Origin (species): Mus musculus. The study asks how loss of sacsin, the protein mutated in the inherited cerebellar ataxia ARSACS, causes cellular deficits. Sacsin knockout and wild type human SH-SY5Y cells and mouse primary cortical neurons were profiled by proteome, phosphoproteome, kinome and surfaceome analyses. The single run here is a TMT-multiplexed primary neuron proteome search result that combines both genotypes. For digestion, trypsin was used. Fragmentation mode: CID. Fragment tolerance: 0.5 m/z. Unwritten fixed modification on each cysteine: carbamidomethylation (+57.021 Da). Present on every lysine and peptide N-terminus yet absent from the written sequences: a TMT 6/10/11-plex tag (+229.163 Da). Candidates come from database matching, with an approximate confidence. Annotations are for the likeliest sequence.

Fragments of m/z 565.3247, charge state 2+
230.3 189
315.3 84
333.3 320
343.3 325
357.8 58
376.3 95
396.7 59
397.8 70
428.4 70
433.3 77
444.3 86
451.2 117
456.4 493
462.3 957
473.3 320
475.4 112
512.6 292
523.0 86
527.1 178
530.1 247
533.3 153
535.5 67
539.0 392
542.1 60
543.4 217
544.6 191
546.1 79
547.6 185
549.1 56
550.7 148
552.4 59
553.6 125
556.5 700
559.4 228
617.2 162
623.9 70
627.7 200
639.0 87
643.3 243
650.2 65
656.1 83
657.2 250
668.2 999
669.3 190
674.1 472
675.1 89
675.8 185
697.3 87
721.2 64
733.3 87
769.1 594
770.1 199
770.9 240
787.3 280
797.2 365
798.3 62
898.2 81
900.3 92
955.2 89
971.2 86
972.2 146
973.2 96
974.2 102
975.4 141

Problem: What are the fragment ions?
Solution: 333.3 is y3, 462.3 is y4, 674.1 is y6, 787.3 is y7, 343.3 is b1, 456.4 is b2, 668.2 is b4, 797.2 is b5, 657.2 is y6-NH3, 535.5 is b3-H2O, 650.2 is b4-H2O, 315.3 is a1, 428.4 is a2, 556.5 is precursor-H2O++, 669.3 is b4 13C, 675.1 is y6 13C, 798.3 is b5 13C

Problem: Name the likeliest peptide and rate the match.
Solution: LLPDETGR, 99%